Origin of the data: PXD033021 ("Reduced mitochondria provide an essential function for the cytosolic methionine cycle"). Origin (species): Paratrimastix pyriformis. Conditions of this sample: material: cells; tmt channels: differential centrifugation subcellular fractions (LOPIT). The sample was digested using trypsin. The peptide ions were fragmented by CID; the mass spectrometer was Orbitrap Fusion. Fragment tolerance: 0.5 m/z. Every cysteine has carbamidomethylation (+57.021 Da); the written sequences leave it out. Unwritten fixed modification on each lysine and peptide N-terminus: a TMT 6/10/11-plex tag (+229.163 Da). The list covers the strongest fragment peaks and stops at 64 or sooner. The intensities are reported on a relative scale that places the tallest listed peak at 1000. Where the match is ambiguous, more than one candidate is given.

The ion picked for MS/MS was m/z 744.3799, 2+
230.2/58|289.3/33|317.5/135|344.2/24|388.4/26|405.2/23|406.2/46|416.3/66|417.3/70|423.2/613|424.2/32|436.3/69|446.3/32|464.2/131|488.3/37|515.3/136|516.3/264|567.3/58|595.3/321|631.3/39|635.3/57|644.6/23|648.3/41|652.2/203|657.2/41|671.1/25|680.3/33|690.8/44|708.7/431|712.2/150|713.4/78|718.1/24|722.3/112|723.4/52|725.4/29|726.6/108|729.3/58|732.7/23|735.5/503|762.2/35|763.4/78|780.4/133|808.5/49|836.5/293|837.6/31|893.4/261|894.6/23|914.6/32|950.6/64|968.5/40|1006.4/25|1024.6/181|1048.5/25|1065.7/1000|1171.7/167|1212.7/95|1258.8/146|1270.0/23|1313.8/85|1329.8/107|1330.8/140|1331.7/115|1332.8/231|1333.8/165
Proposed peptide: SFMLQGGDFTR
Reliability: 99%
Other contenders: none found
PTMs: only the fixed ones | Chemical formula: C63[13C]4H103N16[15N]O19S | Calculated monoisotopic mass: 1486.7441 Da | Precursor mass error: +0.7 ppm | Matched intensity: 66% | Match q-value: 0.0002 | Taxon: Paratrimastix pyriformis | Observed mass: 1486.745 Da | Residues whose order the peaks leave open: M3-L4
Peaks accounted for: b8 = 1065.7, y3 = 423.2, precursor-H2O 2+ = 735.5, b4 = 708.7, y5 or b3 = 595.3, b5 = 836.5, y8 or b6 = 893.4, y6 = 652.2, y9 = 1024.6, y10 = 1171.7, b1 = 317.5, y7 = 780.4, b2 = 464.2, b9 = 1212.7, b10 = 1313.8, y7-NH3 = 763.4, a2 = 436.3, b7 = 950.6, a3 = 567.3, y6-NH3 = 635.3, a5 = 808.5, y3-NH3 = 406.2, a1 = 289.3, y3 isotope = 424.2, b2-H2O = 446.3, b5 isotope = 837.6, b8-NH3 = 1048.5, y9-H2O = 1006.4, y3-H2O = 405.2